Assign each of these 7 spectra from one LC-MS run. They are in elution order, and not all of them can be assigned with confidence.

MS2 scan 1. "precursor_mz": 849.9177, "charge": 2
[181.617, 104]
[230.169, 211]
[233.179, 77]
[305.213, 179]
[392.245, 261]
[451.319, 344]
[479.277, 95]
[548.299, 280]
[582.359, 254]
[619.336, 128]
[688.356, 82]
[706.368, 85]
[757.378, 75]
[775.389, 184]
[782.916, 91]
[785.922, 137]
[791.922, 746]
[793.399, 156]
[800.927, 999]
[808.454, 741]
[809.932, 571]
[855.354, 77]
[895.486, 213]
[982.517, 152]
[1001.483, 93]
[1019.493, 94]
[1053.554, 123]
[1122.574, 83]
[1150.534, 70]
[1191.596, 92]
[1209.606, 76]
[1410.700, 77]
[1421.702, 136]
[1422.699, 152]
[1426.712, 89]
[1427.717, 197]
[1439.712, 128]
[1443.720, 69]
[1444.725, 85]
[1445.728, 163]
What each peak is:
451.319: y1
582.359: y2
808.454: y4
895.486: y5
982.517: y6
1053.554: y7
392.245: b1
479.277: b2
1122.574: y8-H3PO4
1209.606: y9-H3PO4
548.299: b3-H3PO4
619.336: b4-H3PO4
706.368: b5-H3PO4
793.399: b6-H3PO4
1019.493: b8-H3PO4
1150.534: b9-H3PO4
800.927: precursor-H3PO4 2+
305.213: cleaved tag
What it could be:
1. (+304.21)-SSS(+79.97)ASSPEMK(+304.21): secure
Order taken from the database: P7-E8

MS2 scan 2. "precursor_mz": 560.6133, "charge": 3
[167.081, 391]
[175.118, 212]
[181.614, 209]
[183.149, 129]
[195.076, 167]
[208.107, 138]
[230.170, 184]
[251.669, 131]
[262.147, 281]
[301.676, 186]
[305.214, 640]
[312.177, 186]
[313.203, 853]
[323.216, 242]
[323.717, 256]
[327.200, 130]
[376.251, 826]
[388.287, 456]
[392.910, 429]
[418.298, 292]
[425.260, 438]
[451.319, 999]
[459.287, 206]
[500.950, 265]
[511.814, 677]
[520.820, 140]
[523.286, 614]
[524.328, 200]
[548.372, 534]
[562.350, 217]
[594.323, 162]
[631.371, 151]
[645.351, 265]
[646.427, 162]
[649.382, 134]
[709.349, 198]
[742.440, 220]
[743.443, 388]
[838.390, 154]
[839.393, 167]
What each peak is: none made
What it could be: no confident match

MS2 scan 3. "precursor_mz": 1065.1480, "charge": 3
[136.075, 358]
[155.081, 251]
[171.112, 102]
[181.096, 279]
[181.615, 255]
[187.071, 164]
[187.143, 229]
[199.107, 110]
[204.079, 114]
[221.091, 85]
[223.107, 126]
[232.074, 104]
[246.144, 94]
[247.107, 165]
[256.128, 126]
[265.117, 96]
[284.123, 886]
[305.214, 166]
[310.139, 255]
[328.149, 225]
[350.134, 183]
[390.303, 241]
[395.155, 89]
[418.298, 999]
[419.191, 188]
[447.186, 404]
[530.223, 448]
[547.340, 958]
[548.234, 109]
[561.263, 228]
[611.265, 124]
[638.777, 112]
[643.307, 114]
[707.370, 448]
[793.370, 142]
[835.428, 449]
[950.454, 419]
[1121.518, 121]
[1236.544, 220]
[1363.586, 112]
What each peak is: none made
What it could be: unidentified

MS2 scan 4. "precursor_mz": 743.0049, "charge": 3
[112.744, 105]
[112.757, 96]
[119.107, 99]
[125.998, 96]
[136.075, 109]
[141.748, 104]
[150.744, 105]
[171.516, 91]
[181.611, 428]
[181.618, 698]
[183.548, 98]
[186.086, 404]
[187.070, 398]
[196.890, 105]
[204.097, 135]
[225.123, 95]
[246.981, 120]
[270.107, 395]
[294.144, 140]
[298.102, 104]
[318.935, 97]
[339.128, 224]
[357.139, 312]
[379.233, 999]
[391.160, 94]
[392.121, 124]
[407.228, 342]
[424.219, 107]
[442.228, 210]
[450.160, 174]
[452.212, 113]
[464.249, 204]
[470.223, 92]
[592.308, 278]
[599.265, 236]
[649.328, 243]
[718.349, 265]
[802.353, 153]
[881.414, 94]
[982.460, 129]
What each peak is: none made
What it could be: no peptide assigned

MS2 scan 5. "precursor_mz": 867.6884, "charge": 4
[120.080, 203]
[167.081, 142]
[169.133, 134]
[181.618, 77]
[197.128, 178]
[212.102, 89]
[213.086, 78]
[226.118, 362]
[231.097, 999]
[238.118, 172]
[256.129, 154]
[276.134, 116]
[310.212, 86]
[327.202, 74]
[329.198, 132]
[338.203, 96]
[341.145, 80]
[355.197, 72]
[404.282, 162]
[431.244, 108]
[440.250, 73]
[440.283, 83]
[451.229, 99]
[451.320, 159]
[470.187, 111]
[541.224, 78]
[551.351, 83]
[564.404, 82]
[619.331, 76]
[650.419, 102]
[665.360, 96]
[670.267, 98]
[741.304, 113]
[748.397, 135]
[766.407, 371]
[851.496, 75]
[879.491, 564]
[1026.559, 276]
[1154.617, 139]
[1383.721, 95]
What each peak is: none made
What it could be: unknown

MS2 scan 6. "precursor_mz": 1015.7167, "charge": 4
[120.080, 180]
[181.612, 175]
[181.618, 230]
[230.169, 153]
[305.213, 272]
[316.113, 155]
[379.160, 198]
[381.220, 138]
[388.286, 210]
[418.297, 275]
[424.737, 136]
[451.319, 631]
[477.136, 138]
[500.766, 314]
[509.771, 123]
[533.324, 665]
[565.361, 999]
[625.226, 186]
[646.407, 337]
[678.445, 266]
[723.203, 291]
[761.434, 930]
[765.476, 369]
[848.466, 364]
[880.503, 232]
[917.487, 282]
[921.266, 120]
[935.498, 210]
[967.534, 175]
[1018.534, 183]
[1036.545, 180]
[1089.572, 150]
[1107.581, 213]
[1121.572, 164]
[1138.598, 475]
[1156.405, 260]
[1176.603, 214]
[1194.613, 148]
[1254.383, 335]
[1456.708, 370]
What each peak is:
451.319: y1
565.361: y2
678.445: y3
765.476: y4
880.503: y5
967.534: y6
1138.598: y8
418.297: b1
533.324: b2
646.407: b3
761.434: b4
848.466: b5
935.498: b6
1036.545: b7
1107.581: b8
1194.613: b9
1456.708: b11
1121.572: y8-NH3
917.487: b6-H2O
1018.534: b7-H2O
1089.572: b8-H2O
1176.603: b9-H2O
316.113: internal AED
477.136: internal DPPS(+79.97)
723.203: internal PPS(+79.97)DMD
120.080: imm F
305.213: cleaved tag
What it could be:
1. (+304.21)-LDLDSSTASFDPPS(+79.97)DMDSEAEDLVGNSDSLNK(+304.21): uncertain
2. (+304.21)-LDLDSSTASFDPPSDMDS(+79.97)EAEDLVGNSDSLNK(+304.21): uncertain

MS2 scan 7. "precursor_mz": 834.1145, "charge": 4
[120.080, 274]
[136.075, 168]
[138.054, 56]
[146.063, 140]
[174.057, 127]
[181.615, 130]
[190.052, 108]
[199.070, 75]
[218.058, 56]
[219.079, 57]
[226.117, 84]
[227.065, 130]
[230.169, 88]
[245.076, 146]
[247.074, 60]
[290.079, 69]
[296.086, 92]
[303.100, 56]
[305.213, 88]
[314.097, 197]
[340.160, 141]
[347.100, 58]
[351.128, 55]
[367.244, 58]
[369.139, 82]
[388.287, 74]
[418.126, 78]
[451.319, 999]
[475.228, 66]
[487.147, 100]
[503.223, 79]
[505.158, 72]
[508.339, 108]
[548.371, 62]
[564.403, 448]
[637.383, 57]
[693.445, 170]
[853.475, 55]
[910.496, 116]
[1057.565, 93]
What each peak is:
451.319: y1
564.403: y2
693.445: y3
853.475: y4
910.496: y5
1057.565: y6
174.057: b1
303.100: b2
418.126: b3
505.158: b4
487.147: b4-H2O
146.063: a1
218.058: internal GC(+57.02)
219.079: internal SM
226.117: internal PQ
227.065: internal ED-H2O
245.076: internal ED
247.074: internal MD
290.079: internal C(+57.02)E
340.160: internal PQN
347.100: internal GC(+57.02)E
367.244: internal PLR
503.223: internal PQNY
120.080: imm F
136.075: imm Y
305.213: cleaved tag
What it could be:
1. (+42.01)-MEDSMDMDMS(+79.97)PLRPQNYLFGC(+57.02)ELK(+304.21): probable
Order taken from the database: M5-L18

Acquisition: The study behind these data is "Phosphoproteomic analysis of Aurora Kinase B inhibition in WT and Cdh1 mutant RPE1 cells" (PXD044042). Species: Homo sapiens. Sample details: strain: RPE1; material: cells; tmt mix: wild type and Cdh1 mutant, barasertib and untreated. The protein sample was treated with trypsin for digestion. Recorded with HCD fragmentation (instrument: Orbitrap Eclipse).